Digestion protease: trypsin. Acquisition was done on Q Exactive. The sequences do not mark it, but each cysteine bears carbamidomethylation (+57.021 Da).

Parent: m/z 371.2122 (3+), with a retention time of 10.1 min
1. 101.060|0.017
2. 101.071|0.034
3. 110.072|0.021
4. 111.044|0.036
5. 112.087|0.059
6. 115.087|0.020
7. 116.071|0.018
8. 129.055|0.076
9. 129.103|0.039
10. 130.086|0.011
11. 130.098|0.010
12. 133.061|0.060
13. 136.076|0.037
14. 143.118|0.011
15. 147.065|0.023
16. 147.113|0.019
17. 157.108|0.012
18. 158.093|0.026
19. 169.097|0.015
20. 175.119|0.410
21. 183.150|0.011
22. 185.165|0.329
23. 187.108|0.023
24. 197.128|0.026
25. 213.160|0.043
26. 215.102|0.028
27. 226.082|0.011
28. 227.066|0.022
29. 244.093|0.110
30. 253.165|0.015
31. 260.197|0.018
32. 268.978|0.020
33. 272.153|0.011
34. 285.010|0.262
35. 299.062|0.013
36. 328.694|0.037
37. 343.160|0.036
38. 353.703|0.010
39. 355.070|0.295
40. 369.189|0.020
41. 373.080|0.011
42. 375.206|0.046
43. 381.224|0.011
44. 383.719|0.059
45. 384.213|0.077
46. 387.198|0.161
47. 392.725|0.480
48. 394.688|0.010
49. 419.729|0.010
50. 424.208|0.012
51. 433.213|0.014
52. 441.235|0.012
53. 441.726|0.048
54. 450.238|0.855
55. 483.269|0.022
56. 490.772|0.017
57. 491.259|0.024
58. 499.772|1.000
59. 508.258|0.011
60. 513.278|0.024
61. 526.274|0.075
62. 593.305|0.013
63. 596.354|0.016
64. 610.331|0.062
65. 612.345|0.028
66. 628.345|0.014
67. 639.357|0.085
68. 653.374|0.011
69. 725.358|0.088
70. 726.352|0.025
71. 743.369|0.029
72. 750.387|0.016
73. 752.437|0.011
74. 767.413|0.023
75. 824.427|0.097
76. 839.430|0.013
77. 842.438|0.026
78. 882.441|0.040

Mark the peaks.
m/z 175.12: y_1
m/z 387.20: y_3
m/z 272.15: y_4++
m/z 328.69: y_5++
m/z 392.73: y_6++
m/z 450.24: y_7++
m/z 499.77: y_8++
m/z 213.16: b_2
m/z 157.11: y_1-H2O
m/z 158.09: y_1-NH3
m/z 369.19: y_3-H2O
m/z 526.27: y_4-NH3
m/z 639.36: y_5-NH3
m/z 767.41: y_6-NH3
m/z 383.72: y_6-H2O++
m/z 384.21: y_6-NH3++
m/z 882.44: y_7-NH3
m/z 441.24: y_7-H2O++
m/z 441.73: y_7-NH3++
m/z 490.77: y_8-H2O++
m/z 491.26: y_8-NH3++
m/z 185.17: a_2
m/z 187.11: int VD-CO
m/z 215.10: int VD
m/z 244.09: int DQ
m/z 343.16: int VDQ
m/z 513.28: int DQIR
m/z 101.07: immonium Q
m/z 112.09: immonium R-NH3

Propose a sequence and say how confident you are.
IVDQIRPDR
Estimated probability: 99%